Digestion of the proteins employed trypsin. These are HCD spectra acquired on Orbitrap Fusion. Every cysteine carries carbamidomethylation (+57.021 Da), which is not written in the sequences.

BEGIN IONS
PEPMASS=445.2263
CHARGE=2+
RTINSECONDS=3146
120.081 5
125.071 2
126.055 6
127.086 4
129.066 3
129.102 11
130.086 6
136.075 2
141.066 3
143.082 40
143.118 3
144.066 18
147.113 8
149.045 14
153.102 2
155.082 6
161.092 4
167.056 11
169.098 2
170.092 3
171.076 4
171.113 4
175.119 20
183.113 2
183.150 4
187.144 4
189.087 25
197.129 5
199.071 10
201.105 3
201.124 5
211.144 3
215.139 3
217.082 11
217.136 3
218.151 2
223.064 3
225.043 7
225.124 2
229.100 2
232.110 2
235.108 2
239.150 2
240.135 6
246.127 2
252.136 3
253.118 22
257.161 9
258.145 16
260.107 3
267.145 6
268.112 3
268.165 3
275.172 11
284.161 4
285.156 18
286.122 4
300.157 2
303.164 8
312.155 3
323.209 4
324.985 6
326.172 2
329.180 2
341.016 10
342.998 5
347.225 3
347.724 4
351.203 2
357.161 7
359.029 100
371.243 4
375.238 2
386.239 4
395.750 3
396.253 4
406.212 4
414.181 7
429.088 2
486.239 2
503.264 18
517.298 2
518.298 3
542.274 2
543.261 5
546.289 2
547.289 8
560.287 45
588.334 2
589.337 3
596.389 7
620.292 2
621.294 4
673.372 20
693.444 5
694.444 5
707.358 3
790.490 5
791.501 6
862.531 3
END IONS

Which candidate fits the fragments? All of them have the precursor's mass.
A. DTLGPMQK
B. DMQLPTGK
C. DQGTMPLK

A
b and y ion matches: 8 for A, 1 for B and 2 for C.

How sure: 0.99
Peaks accounted for:
| m/z | ion |
|---|---|
| 129.102 | y(1)-H2O |
| 130.086 | y(1)-NH3 |
| 147.113 | y(1) |
| 189.087 | a(2) |
| 199.071 | b(2)-H2O |
| 217.082 | b(2) |
| 252.136 | y(4)++ |
| 257.161 | y(2)-H2O |
| 258.145 | y(2)-NH3 |
| 268.165 | int. LGP |
| 275.172 | y(2) |
| 286.122 | int. GPM |
| 312.155 | b(3)-H2O |
| 357.161 | int. PMQ |
| 406.212 | y(3) |
| 414.181 | int. GPMQ |
| 486.239 | y(4)-NH3 |
| 503.264 | y(4) |
| 543.261 | y(5)-NH3 |
| 560.287 | y(5) |
| 673.372 | y(6) |